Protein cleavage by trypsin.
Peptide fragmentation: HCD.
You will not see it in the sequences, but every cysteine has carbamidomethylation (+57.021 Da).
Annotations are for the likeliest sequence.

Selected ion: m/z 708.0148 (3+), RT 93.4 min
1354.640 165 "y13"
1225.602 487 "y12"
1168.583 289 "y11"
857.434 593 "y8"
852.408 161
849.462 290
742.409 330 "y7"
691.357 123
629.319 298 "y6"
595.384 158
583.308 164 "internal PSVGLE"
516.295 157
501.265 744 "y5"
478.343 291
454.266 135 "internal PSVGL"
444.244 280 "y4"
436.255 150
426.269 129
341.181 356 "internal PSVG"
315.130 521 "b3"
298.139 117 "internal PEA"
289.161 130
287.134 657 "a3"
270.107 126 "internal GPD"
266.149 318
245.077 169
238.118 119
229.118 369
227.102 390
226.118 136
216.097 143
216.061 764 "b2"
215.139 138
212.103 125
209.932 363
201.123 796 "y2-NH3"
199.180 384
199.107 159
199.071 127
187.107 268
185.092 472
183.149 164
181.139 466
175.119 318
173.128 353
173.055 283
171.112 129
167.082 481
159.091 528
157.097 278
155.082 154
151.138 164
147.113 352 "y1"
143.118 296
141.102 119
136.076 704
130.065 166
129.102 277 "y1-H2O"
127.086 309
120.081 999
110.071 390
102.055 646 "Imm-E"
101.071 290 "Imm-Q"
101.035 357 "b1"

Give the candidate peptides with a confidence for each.
(+43.01)-GDVPSVGLEGPDVDLQGPEAK
Assignment confidence: 99%